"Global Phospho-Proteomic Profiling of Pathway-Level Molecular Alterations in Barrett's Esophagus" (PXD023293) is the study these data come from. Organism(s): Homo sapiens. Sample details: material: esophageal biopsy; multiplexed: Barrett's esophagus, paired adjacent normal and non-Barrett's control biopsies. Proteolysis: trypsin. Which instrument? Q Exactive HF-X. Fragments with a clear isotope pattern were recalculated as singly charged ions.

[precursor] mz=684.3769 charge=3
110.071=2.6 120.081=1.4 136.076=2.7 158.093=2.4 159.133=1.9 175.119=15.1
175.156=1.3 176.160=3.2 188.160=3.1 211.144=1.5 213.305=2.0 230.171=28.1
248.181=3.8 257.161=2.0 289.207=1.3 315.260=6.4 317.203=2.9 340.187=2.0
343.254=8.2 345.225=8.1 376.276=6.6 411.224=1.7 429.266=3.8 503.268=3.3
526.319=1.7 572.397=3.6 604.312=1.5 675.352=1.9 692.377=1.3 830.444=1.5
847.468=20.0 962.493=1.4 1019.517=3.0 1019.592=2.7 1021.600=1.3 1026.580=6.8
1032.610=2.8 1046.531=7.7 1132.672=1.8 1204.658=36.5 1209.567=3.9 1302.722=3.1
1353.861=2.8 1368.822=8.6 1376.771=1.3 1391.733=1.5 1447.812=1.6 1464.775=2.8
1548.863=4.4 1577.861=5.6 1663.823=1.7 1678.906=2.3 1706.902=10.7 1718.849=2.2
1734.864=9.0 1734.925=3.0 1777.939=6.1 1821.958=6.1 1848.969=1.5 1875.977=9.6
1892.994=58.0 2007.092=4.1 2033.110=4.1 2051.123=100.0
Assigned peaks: 175.12 (y1); 345.23 (y3); 847.47 (y7); 962.49 (y8); 1019.52 (y9); 1376.77 (y10); 1447.81 (y11); 1548.86 (y12); 1734.93 (y14); 317.20 (b1); 503.27 (b3); 604.31 (b4); 675.35 (b5); 1032.61 (b6); 1204.66 (b8); 1464.78 (b10); 1577.86 (b11); 1706.90 (b12); 1777.94 (b13); 158.09 (y1-NH3); 257.16 (y2-NH3); 830.44 (y7-NH3); 289.21 (a1); 1678.91 (a12); 2051.12 (parent); 340.19 (internal PLE); 411.22 (internal PLEA); 136.08 (imm(Y)); 230.17 (intact tag)
Sequences that fit: {"[+229.1629]-SGETAK[+229.1629]GDYPLEAVR": "99%"}
Modified residues: a TMT 6/10/11-plex tag on the N-terminus and a TMT 6/10/11-plex tag on K6; Elemental formula: C84[13C]8H149N21[15N]2O29; Theoretical neutral mass: 2050.1101 Da; Bonds covered: 12 of 14; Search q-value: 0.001; Source protein: Pyruvate kinase PKM (PKM, P14618); Precursor neutral mass: 2050.109 Da; Order not shown by the fragments: G2-E3, Y9-P10